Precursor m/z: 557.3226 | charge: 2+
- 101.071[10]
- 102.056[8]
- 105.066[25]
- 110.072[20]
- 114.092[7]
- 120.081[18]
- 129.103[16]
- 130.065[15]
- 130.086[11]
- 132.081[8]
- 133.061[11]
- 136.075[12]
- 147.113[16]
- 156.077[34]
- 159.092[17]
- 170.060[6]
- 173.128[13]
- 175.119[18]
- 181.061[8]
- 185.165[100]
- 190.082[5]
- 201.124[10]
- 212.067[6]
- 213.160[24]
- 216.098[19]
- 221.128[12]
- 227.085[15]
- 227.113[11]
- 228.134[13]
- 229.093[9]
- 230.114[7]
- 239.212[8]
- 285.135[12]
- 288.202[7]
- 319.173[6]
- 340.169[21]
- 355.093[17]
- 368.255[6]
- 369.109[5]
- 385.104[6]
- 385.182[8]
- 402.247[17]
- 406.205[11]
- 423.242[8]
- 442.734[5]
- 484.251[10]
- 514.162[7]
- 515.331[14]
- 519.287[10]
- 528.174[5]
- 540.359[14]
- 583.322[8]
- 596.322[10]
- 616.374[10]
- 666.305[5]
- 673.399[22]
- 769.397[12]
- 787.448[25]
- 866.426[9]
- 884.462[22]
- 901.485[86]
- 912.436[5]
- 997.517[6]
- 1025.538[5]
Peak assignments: 175.119 is y1 +R; 288.202 is y2 +L; 402.247 is y3 +N; 515.331 is y4 +I; 616.374 is y5 +T; 673.399 is y6 +G; 787.448 is y7 +N; 901.485 is y8 +N; 213.160 is b2 +VI; 884.462 is y8-NH3; 442.734 is y8-NH3++; 185.165 is a2
What it could be: {"VINNGTINLR": "99%"}
Modifications: none
Calculated monoisotopic mass: 1112.6302 Da
Backbone bonds with an ion: 8 of 9
Neutral mass: 1112.631 Da
Stretches of unproven order: V1-I2

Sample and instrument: Protease: trypsin. Recorded with HCD fragmentation (instrument: Q Exactive HF).